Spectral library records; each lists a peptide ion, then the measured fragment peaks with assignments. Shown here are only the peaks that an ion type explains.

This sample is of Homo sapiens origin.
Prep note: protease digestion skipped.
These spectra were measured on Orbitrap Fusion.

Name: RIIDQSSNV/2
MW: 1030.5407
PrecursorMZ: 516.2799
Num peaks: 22
84.043 9 imm. Q-NH3
86.096 28 imm. L/I
87.055 8 imm. N
118.086 12 y1
215.103 9 y2-NH3
232.129 17 y2
355.281 7 a3
383.277 20 b3
457.738 10 b8^2
481.278 9 b4-NH3
498.304 62 b4
507.272 20 precursor-H2O^2
626.363 41 b5
685.397 9 a6
695.383 11 b6-H2O
713.395 27 b6
772.433 13 a7
782.415 19 b7-H2O
800.426 55 b7
896.458 28 b8-H2O
914.469 40 b8
1031.547 100 precursor
Match probability: 99%

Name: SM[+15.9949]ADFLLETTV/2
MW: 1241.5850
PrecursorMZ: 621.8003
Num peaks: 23
86.096 14 imm. L/I
118.087 7 y1
120.081 10 imm. F
185.093 7 int. TT-H2O
203.103 8 int. TT
219.135 29 y2
235.076 14 b2
320.183 12 y3
334.141 6 int. ADF
421.140 9 b4
449.227 15 y4
550.198 7 b5-H2O
562.312 12 y5
568.210 8 b5
663.282 8 b6-H2O
681.294 29 b6
776.369 6 b7-H2O
794.376 31 b7
923.420 26 b8
1006.458 7 b9-H2O
1024.469 19 b9
1107.508 100 b10-H2O
1125.517 11 b10
Match probability: 99%